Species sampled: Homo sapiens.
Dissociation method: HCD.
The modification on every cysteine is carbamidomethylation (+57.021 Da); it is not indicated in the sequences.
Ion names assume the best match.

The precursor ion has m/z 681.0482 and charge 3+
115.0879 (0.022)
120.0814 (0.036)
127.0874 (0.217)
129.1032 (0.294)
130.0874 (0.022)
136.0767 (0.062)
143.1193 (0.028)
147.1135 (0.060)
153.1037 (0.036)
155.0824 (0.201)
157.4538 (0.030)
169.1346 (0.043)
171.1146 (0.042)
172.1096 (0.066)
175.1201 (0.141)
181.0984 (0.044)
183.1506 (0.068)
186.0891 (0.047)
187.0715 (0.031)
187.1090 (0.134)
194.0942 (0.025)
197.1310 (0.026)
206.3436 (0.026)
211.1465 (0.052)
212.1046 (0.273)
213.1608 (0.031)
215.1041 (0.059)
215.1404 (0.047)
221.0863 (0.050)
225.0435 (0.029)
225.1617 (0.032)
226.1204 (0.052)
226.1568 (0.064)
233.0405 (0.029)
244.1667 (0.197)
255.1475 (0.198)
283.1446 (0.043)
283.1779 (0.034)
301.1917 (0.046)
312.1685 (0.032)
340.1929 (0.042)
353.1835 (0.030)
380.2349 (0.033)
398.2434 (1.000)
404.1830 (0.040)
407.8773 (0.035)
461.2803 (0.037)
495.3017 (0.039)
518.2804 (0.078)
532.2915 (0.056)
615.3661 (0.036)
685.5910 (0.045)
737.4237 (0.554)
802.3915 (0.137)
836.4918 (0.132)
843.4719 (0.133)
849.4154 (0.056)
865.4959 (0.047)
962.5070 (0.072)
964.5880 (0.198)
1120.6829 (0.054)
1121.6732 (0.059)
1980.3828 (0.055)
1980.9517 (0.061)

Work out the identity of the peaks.
mz,ion
147.1135,y1 +K
244.1667,y2 +P
301.1917,y3 +G
398.2434,y4 +P
737.4237,y7 +PLE
836.4918,y8 +V
964.5880,y9 +K
1120.6829,y11 +GV
155.0824,b2 +GP
212.1046,b3 +G
283.1446,b4 +A
129.1032,y1-H2O
130.0874,y1-NH3
226.1568,y2-H2O
283.1779,y3-H2O
194.0942,b3-H2O
532.2915,b7-H2O
127.0874,a2
255.1475,a4
169.1346,internal VP-CO
183.1506,internal PL-CO
186.0891,internal GAG
187.0715,internal EG
197.1310,internal VP
211.1465,internal PL
226.1204,internal PGA

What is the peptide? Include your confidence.
- GPGAGPLELEGVKVPLEPGPK	very likely

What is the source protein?
Vasorin (VASN, Q6EMK4), residues 616 to 636.